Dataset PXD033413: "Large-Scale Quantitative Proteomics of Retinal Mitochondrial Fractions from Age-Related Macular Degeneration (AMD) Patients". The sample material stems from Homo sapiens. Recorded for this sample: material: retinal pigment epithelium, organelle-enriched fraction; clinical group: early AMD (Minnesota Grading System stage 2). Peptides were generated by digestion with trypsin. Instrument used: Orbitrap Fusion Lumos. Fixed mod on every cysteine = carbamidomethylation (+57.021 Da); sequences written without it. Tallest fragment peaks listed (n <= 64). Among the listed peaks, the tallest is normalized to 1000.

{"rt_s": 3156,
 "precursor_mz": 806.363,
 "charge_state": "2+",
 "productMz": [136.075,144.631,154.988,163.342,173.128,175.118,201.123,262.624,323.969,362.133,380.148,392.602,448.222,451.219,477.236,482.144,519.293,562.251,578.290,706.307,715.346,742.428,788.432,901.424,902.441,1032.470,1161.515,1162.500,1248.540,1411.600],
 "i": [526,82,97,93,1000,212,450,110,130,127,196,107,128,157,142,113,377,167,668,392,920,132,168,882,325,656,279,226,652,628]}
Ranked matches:
* SIYSEMWHTQSSR: 99%
Modifications: none
Monoisotopic mass: 1610.7147 Da
Intensity explained: 76%
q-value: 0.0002
From protein: Iron-sulfur clusters transporter ABCB7, mitochondrial (ABCB7, O75027)
Position in protein: 699-711
Protein's organism: Homo sapiens
Neutral mass: 1610.711 Da
Cleavage: one end was not made by the enzyme
Annotation: 175.118 is y1 | 477.236 is y4 | 578.290 is y5 | 715.346 is y6 | 901.424 is y7 | 1032.470 is y8 | 1161.515 is y9 | 1248.540 is y10 | 1411.600 is y11 | 706.307 is y11++ | 201.123 is b2 | 451.219 is b4 | 562.251 is b5-H2O | 173.128 is a2 | 136.075 is immonium Y